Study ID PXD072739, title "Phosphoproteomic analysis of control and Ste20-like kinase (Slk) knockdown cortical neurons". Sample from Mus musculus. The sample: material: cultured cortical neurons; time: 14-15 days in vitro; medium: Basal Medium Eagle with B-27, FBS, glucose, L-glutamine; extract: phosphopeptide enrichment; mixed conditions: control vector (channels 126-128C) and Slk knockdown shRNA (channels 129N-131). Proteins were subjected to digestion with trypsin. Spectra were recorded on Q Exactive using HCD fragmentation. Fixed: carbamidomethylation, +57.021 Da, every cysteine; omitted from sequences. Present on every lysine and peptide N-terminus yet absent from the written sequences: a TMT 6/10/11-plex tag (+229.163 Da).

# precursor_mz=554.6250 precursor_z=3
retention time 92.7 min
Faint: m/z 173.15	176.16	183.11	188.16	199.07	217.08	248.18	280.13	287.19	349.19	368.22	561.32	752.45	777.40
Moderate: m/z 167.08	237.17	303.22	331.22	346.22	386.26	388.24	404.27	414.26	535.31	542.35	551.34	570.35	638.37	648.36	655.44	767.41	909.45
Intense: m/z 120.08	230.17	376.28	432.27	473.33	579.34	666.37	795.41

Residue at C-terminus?
K = lysine.

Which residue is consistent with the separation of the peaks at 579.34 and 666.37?
Gap 87.03: serine (S), residue mass 87.03.

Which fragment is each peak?
376.28 y1 +K | 473.33 y2 +P | 237.17 y2^2+ | 331.22 b1 +T | 432.27 b2 +T | 579.34 b3 +F | 666.37 b4 +S | 795.41 b5 +E | 909.45 b6 +N | 542.35 y3-H3PO4 | 655.44 y4-H3PO4 | 414.26 b2-H2O | 561.32 b3-H2O | 648.36 b4-H2O | 777.40 b5-H2O | 303.22 a1 | 404.27 a2 | 551.34 a3 | 638.37 a4 | 767.41 a5 | 199.07 internal SE-H2O | 217.08 internal SE | 120.08 Imm-F | 230.17 intact tag

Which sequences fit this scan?
TTFSENLS(+79.97)PK
How sure: secure, 99%
Could also be: none

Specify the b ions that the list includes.
b1, b2, b3, b4, b5 and b6.

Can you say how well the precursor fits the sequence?
Calc. m/z 554.6232, error +3.2 ppm.

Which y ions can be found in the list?
y1 and y2.